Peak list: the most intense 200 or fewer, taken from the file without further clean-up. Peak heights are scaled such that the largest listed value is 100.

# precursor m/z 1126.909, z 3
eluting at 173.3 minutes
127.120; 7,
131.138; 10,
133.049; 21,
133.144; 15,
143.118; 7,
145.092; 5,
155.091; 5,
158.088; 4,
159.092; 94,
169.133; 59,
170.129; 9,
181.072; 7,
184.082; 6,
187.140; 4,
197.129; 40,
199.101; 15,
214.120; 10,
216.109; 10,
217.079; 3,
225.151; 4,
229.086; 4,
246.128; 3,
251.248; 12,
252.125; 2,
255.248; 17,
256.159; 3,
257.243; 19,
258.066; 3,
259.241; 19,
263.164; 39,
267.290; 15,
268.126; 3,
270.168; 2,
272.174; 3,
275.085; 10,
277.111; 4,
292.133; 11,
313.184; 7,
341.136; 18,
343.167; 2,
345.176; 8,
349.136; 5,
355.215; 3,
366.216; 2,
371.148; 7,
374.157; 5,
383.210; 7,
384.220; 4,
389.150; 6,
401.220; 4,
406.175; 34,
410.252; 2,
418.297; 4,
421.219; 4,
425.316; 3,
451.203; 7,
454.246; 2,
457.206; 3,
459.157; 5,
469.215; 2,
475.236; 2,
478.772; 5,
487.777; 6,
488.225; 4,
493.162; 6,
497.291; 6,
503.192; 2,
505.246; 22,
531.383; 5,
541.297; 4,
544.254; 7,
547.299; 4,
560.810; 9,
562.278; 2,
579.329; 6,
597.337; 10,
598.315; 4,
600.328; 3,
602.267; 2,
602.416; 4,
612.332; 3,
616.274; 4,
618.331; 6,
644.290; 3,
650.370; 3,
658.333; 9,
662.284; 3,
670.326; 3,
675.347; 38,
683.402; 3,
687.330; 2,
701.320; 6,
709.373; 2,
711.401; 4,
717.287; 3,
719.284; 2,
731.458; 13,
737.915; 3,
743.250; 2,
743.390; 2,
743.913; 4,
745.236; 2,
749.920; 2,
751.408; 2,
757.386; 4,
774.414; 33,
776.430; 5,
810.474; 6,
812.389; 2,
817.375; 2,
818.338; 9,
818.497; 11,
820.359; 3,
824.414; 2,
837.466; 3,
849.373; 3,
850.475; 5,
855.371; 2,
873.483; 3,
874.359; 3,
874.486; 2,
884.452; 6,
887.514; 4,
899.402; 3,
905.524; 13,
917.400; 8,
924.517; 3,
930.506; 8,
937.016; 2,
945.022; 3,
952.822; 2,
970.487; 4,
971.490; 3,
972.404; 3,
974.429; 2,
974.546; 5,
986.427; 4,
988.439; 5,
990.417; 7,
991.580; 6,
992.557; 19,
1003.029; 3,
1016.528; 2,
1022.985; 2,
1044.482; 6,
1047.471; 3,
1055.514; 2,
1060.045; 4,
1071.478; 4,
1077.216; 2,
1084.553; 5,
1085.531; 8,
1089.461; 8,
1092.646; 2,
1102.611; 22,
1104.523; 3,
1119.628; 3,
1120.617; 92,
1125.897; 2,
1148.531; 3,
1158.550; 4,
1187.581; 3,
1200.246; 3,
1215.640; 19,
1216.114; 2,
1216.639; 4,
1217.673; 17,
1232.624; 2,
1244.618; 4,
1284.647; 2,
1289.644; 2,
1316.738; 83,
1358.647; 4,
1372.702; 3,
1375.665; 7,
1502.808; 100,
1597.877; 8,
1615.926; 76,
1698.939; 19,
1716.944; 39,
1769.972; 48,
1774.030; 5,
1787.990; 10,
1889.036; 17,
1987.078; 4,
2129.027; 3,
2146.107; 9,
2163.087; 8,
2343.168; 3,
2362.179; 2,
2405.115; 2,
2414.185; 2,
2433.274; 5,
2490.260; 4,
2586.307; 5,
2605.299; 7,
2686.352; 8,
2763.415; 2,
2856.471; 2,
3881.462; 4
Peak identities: y2 +C(cam)L 292.133; y3 +N 406.175; y4 +V 505.246; y5 +L 618.331; y6 +G 675.347; y7 +V 774.414; y8 +V 873.483; y9 +G 930.506; y12 +PTS 1215.640; y13 +C(cam) 1375.665; b1 +(tmtpro)-I 418.297; b2 +L 531.383; b3 +A 602.416; b4 +E 731.458; b5 +S 818.497; b6 +S 905.524; b7 +S 992.557; b8 +Q 1120.617; b9 +P 1217.673; b10 +V 1316.738; b11 +W 1502.808; b12 +L 1615.926; b13 +T 1716.944; b14 +A 1787.990; b15 +T 1889.036; b19 2362.179; b22 +SGV 2605.299; y3-17 389.150; y4-17 488.225; y6-17 658.333; y7-17 757.386; y13-17 1358.647; b6-18 887.514; b7-18 974.546; b8-18 1102.611; b12-18 1597.877; b13-18 1698.939; b14-18 1769.972; b17-18 2146.107; b23-18 2686.352; b25-18 2856.471; int. PV-28 169.133; int. PV 197.129; int. VN 214.120; int. TSGV 345.176; int. PVW 383.210; int. WLT 401.220; int. PTSGVV 541.297; int. PVWLT 597.337; immonium W 159.092; reporter 127.120; reporter 131.138; reporter 133.144; y8 iso1 874.486; y12 iso1 1216.639
Assignment: (tmtpro)-ILAESSSQPVWLTATDC(cam)PTSGVVGLVNC(cam)L
ID confidence: confident, 99%
Alternatives: none in contention
Modified residues: a TMTpro tag on the N-terminus, carbamidomethylation on C17 and carbamidomethylation on C28; Theoretical neutral mass: 3377.7172 Da; Backbone bonds with an ion: 26 of 28; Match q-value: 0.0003; Neutral mass: 3377.705 Da; Cleavage: one end was not made by the enzyme; Order taken from the database: P18-T19, C28-L29

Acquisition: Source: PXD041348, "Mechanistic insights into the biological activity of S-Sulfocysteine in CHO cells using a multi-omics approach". Sample organism: Cricetulus griseus. Experimental condition: run type: fraction series; strain: CHO-K1 GS; material: cells; extract: tryptic peptides, high pH reversed-phase fraction; fraction: fraction 3. Protease used: trypsin. The data come from timsTOF Pro.